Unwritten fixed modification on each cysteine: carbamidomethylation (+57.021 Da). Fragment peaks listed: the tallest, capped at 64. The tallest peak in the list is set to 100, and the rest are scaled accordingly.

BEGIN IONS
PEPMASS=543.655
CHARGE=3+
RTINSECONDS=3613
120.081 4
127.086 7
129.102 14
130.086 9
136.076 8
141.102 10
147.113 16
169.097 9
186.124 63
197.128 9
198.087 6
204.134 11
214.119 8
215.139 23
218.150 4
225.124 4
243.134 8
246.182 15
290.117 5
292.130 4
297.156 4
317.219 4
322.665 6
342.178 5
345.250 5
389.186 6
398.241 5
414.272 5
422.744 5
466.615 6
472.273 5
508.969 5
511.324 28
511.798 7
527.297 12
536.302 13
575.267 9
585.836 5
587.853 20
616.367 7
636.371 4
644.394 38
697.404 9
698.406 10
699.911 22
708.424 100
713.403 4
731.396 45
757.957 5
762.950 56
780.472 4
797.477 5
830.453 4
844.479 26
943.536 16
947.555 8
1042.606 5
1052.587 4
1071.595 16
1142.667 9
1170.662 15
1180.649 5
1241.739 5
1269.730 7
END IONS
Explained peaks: y1-H2O = 129.102 | y1-NH3 = 130.086 | imm(Y) = 136.076 | y1 = 147.113 | a2 = 186.124 | b2 = 214.119 | y2 = 246.182 | b3 = 342.178 | y3 = 345.250 | y10^2 = 587.853 | y5 = 636.371 | y11^2 = 644.394 | y12-NH3^2 = 699.911 | y12^2 = 708.424 | y13^2 = 757.957 | y8 = 947.555
Interpretation: NVQIARPTLYQVVK (prob. 0.99)
Modified residues: none; Calculated monoisotopic mass: 1627.9410 Da; Cleavages seen: 9 of 13; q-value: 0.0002; Protein: Bifunctional nuclease 1 (KIW84_050521, A0A9D5ACI1); Order not fixed by the main ion series: A5-R6, P7-L9, Y10-Q11

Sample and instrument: Organism: Lathyrus oleraceus. enzyme=trypsin. MS used: Orbitrap Eclipse.